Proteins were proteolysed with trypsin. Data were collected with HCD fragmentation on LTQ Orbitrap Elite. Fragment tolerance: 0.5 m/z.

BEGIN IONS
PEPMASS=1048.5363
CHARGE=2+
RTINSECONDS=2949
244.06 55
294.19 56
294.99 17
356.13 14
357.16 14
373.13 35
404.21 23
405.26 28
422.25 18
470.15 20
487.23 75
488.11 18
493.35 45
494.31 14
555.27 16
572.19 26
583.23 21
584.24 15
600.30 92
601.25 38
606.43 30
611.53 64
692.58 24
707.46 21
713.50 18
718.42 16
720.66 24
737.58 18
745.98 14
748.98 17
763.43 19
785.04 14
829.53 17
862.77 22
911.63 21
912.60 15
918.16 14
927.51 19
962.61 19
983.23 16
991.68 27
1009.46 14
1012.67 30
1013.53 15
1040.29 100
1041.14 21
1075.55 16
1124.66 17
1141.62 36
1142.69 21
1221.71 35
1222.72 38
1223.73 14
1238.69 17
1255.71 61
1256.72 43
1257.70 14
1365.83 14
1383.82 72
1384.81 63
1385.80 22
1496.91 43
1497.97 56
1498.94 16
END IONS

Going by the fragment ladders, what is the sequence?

With m/z 1048.5363 and charge 2+, the precursor has a neutral mass of 2095.058 Da.

Here is the y series, read from the C-terminus and starting from water plus a proton (19.018):
y2 294.19: +275.17 = possibly F + K/Q, or K/Q + M(+15.99)
y3 422.25: +128.06 = K/Q
y4 493.35: +71.10 = A
y5 606.43: +113.08 = L/I
y6 707.46: +101.03 = T
y8 911.63: +204.17 = possibly C + T, or F + G, or G + M(+15.99)
y9 1012.67: +101.04 = T
y10 1141.62: +128.95 = E
y11 1255.71: +114.09 = N
y12 1383.82: +128.11 = K/Q
y13 1496.91: +113.09 = L/I
MH+ minus the last y ion: 599.16 = residues left unassigned

Stepping through the b ions from the N-terminus, beginning from a proton (1.007):
b2 244.06: +243.05 = possibly D + K/Q, or E + N, or G + W, or R + S
b3 373.13: +129.07 = E
b4 487.23: +114.10 = N
b5 600.30: +113.07 = L/I
b6 713.50: +113.20 = L/I

These singly charged ions give only part of the sequence: <gap 243.05>ENLL(K/Q)NET<gap 204.17>TLA(K/Q)<gap 275.17>. Mass does not tell L from I, so L stands for either.

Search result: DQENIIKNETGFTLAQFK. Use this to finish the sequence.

- DQ: calculated 243.086, observed 243.05
- GF: calculated 204.090, observed 204.17
- FK: calculated 275.163, observed 275.17
Total: 2095.059 Da calculated, 2095.058 Da from the precursor.

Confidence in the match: 99%
What each peak is:
294.19: y2 +FK
422.25: y3 +Q
493.35: y4 +A
606.43: y5 +L
707.46: y6 +T
911.63: y8 +GF
1012.67: y9 +T
1141.62: y10 +E
1255.71: y11 +N
1383.82: y12 +K
692.58: y12^2+
1496.91: y13 +I
748.98: y13^2+
862.77: y15^2+ +NI
244.06: b2 +DQ
373.13: b3 +E
487.23: b4 +N
600.30: b5 +I
713.50: b6 +I
745.98: b13^2+
404.21: y3-H2O
405.26: y3-NH3
1124.66: y10-NH3
1238.69: y11-NH3
918.16: y16-H2O^2+
356.13: b3-NH3
470.15: b4-NH3
583.23: b5-NH3
927.51: a8
488.11: b4 13C
494.31: y4 13C
601.25: b5 13C
912.60: y8 13C
1013.53: y9 13C
1142.69: y10 13C
1256.72: y11 13C
1384.81: y12 13C